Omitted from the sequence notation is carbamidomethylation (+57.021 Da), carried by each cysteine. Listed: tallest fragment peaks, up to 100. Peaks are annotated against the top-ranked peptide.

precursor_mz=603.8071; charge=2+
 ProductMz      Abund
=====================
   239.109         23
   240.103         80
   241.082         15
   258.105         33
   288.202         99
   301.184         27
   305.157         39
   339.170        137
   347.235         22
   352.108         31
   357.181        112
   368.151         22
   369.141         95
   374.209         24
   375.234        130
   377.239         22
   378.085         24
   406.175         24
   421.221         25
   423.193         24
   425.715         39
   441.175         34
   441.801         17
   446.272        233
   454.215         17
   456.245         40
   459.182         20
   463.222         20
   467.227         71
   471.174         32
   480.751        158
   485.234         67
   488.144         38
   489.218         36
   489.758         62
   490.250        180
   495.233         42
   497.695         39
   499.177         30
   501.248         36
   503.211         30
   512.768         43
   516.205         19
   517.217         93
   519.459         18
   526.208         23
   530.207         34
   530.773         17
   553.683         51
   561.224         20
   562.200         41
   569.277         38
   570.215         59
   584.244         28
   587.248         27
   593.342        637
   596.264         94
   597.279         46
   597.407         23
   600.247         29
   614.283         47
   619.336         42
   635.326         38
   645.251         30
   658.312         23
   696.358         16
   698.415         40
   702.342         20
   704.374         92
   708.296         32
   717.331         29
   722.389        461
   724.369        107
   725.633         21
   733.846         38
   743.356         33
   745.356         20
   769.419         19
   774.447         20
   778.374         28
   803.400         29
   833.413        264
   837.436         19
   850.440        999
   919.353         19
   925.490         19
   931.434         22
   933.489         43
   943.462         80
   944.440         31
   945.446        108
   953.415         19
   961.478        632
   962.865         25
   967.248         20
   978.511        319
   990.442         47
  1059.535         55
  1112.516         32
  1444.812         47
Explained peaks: 288.202 y(2) +LR, 375.234 y(3) +S, 446.272 y(4) +A, 593.342 y(5) +F, 722.389 y(6) +E, 850.440 y(7) +Q, 978.511 y(8) +Q, 489.758 y(8)^2, 357.181 b(3) +EVQ, 485.234 b(4) +Q, 614.283 b(5) +E, 704.374 y(6)-18, 833.413 y(7)-17, 961.478 y(8)-17, 480.751 y(8)-18^2, 530.773 y(9)-17^2, 339.170 b(3)-18, 467.227 b(4)-18, 596.264 b(5)-18
Matches: {"EVQQEFASLR": "high, 99%"}
Modifications: none
Explained intensity: 61%
Bonds covered: 7 of 9
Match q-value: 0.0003
Organism: Flavobacterium johnsoniae
Observed mass: 1205.600 Da

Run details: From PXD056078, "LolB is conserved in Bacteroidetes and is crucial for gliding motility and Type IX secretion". Derived from Flavobacterium johnsoniae. Protein cleavage by trypsin. Measurements were performed with timsTOF Pro as the instrument.